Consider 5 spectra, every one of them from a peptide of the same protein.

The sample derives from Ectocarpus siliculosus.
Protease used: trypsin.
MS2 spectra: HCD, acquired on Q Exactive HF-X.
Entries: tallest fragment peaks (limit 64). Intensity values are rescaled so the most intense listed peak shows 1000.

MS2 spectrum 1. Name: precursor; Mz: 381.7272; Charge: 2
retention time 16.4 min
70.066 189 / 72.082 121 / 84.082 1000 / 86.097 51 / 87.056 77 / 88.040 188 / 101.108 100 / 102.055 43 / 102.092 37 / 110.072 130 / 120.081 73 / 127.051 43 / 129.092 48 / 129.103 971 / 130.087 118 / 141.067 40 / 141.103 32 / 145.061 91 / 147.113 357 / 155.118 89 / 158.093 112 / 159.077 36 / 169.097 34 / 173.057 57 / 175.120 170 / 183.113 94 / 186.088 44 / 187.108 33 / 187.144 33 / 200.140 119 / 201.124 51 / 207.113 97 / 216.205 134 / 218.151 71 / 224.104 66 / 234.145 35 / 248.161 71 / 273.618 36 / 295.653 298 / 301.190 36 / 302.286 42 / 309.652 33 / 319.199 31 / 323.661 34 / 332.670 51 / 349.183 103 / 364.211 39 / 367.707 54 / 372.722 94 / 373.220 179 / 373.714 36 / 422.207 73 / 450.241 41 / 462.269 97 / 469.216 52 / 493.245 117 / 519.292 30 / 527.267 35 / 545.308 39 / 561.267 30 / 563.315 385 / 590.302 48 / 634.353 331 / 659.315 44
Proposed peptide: KATLSSR, near certain
Fragment assignments:
m/z 84.082: imm K-17
m/z 86.097: imm L/I
m/z 101.108: a1
m/z 158.093: y1-17
m/z 175.120: y1
m/z 183.113: b2-17
m/z 200.140: b2
m/z 301.190: b3
m/z 349.183: y3
m/z 372.722: precursor-18^2
m/z 373.220: precursor-17^2
m/z 462.269: y4
m/z 545.308: y5-18
m/z 563.315: y5
m/z 634.353: y6

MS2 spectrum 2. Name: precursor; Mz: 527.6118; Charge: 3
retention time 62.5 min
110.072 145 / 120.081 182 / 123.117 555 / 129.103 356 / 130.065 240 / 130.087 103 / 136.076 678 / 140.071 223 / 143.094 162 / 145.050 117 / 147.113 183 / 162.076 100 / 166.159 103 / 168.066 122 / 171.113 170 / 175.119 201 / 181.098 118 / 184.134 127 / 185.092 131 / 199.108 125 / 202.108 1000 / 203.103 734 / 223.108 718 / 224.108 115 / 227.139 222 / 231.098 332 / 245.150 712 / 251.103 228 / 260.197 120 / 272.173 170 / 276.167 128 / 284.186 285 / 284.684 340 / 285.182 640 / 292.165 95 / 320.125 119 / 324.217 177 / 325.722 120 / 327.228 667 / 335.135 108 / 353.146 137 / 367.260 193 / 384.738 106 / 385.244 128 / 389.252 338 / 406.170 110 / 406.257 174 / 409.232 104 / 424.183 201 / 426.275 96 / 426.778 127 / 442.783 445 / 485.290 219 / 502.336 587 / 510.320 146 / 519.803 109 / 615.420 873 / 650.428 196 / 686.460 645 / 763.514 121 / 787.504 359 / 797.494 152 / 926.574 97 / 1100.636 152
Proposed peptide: TESYSSYIYKVLK, near certain
Fragment assignments:
m/z 129.103: y1-18
m/z 130.087: y1-17
m/z 136.076: imm Y
m/z 147.113: y1
m/z 203.103: a2
m/z 231.098: b2
m/z 260.197: y2
m/z 650.428: y5
m/z 763.514: y6
m/z 926.574: y7
m/z 1100.636: y9

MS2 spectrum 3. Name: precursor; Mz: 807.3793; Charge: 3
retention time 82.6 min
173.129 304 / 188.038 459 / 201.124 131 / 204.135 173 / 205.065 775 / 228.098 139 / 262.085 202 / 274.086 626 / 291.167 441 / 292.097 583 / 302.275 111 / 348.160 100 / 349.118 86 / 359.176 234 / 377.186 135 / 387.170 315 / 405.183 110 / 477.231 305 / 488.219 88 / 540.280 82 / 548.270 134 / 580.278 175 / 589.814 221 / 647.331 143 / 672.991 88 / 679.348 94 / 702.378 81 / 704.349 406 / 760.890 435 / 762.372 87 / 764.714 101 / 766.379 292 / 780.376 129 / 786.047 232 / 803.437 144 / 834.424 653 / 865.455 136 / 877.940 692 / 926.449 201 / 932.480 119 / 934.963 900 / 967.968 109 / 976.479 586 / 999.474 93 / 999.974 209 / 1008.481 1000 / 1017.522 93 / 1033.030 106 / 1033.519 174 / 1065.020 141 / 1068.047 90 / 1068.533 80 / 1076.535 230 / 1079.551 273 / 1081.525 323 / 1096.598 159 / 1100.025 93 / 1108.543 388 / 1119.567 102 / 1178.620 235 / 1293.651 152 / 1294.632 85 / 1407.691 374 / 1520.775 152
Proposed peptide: GM(ox)SIM(ox)NSFINDVFERVAGESGK, near certain
Fragment assignments:
m/z 173.129: int SI-28
m/z 201.124: int SI
m/z 204.135: y2
m/z 205.065: b2
m/z 228.098: b3-64
m/z 262.085: int M(ox)N
m/z 274.086: b3-18
m/z 291.167: y3
m/z 292.097: b3
m/z 348.160: int M(ox)SI
m/z 349.118: int M(ox)NS
m/z 377.186: a4
m/z 387.170: b4-18
m/z 405.183: b4
m/z 477.231: y5
m/z 488.219: b5-64
m/z 540.280: y10^2
m/z 548.270: y6
m/z 589.814: y11^2
m/z 647.331: y7
m/z 704.349: y13^2
m/z 760.890: y14^2
m/z 786.047: precursor-64^3
m/z 803.437: y8
m/z 834.424: y15^2
m/z 877.940: y16^2
m/z 926.449: y17-17^2
m/z 932.480: y9
m/z 934.963: y17^2
m/z 976.479: y18-64^2
m/z 999.474: y18-18^2
m/z 999.974: y18-17^2
m/z 1008.481: y18^2
m/z 1033.030: y19-64^2
m/z 1065.020: y19^2
m/z 1076.535: y20-64^2
m/z 1079.551: y10
m/z 1100.025: y20-17^2
m/z 1108.543: y20^2
m/z 1178.620: y11
m/z 1293.651: y12
m/z 1407.691: y13
m/z 1520.775: y14

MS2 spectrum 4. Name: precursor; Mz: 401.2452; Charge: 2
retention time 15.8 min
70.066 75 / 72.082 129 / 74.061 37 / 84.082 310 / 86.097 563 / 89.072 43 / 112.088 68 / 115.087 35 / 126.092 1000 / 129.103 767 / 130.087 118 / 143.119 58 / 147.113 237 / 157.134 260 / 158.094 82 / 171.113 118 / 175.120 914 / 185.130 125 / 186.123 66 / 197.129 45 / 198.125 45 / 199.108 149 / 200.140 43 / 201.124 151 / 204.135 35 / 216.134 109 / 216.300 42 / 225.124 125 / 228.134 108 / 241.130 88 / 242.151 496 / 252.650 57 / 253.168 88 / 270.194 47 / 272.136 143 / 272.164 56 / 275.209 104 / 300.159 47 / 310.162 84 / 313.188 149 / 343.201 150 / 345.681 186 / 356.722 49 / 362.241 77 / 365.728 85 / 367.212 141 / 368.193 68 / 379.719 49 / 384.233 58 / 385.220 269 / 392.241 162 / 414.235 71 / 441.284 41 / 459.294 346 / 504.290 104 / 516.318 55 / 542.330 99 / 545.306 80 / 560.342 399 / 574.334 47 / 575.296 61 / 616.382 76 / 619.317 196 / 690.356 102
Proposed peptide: (ac)-AKTPSKK, very likely; AK(ac)TPSKK, long shot
Fragment assignments (top candidate):
m/z 70.066: imm P
m/z 74.061: imm T
m/z 84.082: imm K-17
m/z 129.103: y1-18
m/z 130.087: y1-17
m/z 147.113: y1
m/z 225.124: b2-17
m/z 242.151: b2
m/z 272.164: y5-17^2
m/z 275.209: y2
m/z 313.188: int PSK
m/z 343.201: b3
m/z 362.241: y3
m/z 392.241: precursor-18^2
m/z 414.235: int KTPS
m/z 441.284: y4-18
m/z 459.294: y4
m/z 542.330: y5-18
m/z 560.342: y5

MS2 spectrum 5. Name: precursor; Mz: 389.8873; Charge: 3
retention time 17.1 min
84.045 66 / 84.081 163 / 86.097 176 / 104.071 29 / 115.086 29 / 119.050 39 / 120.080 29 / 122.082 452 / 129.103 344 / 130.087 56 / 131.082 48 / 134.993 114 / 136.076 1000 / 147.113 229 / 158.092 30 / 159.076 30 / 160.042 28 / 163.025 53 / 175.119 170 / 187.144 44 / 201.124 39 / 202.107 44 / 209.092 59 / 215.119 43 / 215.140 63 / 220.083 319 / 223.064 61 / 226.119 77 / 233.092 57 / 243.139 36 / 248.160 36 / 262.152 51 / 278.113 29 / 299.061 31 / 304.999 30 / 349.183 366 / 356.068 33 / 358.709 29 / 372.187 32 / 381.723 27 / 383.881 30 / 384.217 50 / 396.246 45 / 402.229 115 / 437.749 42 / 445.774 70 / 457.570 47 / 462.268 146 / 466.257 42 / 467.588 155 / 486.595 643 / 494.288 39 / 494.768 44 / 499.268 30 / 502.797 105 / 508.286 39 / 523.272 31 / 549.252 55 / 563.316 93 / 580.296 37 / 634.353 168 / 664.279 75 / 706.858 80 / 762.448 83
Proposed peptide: YNKKATLSSR, near certain
Fragment assignments:
m/z 84.081: imm K-17
m/z 86.097: imm L/I
m/z 136.076: imm Y
m/z 158.092: y1-17
m/z 175.119: y1
m/z 262.152: y2
m/z 278.113: b2
m/z 349.183: y3
m/z 383.881: precursor-18^3
m/z 445.774: y8^2
m/z 462.268: y4
m/z 494.288: y9-17^2
m/z 502.797: y9^2
m/z 563.316: y5
m/z 634.353: y6
m/z 762.448: y7

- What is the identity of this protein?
  Histone H2B (Esi_0037_0094, D7FWI8).

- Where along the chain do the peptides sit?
  AKTPSKK (2-8), TESYSSYIYKVLK (26-38), GMSIMNSFINDVFERVAGESGK (50-71), YNKKATLSSR (75-84), KATLSSR (78-84).

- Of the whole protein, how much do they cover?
  That is 52 of 116 residues, so 45%.